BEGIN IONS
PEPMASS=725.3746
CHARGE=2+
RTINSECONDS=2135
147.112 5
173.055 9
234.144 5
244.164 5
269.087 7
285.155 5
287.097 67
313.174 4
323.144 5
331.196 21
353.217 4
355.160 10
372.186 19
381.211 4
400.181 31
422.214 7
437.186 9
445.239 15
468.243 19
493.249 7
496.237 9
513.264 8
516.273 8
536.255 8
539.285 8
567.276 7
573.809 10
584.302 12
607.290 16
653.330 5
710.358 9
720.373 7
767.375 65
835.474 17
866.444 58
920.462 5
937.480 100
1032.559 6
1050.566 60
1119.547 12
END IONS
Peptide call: DGNLLAVGGHANPSK, high, 99%
Modifications: none
Chemical formula: C61H100N20O21
Mass error: -1.8 ppm
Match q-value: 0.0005
Neutral mass: 1448.735 Da
Termini: one end was not made by the enzyme
Assigned peaks: 147.112 y1, 173.055 b2, 234.144 y2, 269.087 b3-H2O, 285.155 internal-GNL, 287.097 b3, 323.144 internal-HAN, 331.196 y3, 372.186 a4, 400.181 b4, 445.239 y4, 496.237 b5-NH3, 513.264 b5, 516.273 y5, 567.276 b6-NH3, 573.809 y12-NH3^2+, 584.302 b6, 653.330 y6, 710.358 y7, 767.375 y8, 866.444 y9, 920.462 y10-NH3, 937.480 y10, 1032.559 y11-H2O, 1050.566 y11, 1119.547 b12

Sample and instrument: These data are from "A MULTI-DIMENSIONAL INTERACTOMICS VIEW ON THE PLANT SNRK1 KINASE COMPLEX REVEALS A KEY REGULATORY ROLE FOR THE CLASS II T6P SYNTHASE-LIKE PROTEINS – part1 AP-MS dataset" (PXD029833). organism=Arabidopsis thaliana. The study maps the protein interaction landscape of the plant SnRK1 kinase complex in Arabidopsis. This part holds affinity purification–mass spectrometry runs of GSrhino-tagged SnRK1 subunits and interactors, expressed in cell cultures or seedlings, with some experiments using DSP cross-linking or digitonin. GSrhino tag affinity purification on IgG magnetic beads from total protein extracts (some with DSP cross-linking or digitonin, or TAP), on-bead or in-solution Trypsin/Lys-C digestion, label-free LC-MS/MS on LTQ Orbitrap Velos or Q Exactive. Digested with trypsin.